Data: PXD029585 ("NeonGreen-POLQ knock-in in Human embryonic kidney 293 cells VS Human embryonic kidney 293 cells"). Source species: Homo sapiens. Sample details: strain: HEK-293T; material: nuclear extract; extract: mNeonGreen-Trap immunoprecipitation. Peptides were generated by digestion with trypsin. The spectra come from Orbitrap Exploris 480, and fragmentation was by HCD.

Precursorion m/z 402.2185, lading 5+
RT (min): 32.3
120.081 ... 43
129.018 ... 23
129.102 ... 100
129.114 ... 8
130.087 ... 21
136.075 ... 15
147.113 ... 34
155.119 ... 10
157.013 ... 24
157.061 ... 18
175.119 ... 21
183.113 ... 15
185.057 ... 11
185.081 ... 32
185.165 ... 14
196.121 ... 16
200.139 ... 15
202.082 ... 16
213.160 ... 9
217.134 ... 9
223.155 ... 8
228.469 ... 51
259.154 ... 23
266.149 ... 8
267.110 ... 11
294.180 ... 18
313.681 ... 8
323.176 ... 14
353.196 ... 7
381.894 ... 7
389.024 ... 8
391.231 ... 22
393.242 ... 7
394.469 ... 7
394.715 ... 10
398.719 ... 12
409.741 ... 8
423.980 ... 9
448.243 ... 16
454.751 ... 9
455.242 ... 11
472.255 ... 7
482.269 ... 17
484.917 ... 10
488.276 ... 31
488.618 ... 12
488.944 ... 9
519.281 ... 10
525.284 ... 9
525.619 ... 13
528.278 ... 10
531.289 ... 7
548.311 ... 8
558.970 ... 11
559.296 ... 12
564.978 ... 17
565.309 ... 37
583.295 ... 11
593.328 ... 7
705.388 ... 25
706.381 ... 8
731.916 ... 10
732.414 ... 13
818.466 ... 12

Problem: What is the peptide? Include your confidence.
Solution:
1) SNLTEHEKIHIGEKPFK - 99%

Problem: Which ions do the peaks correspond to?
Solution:
120.081  immonium F
129.102  y1-H2O
130.087  y1-NH3
147.113  y1
185.057  b2-NH3
196.121  y3++
202.082  b2
294.180  y2
353.196  y6++
391.231  y3
409.741  y7++
488.276  y12+++
531.289  y13+++
564.978  y14+++
705.388  y6
731.916  y12++
732.414  y12++ 13C
818.466  y7

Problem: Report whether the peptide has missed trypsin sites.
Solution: The chain stayed uncut after K8, which makes 1.

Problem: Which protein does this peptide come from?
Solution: Zinc finger protein OZF (ZNF146, Q15072), residues 141 to 157.

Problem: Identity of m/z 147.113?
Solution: At m/z 147.113: y1, corresponding to the last residue (K), charge 1+.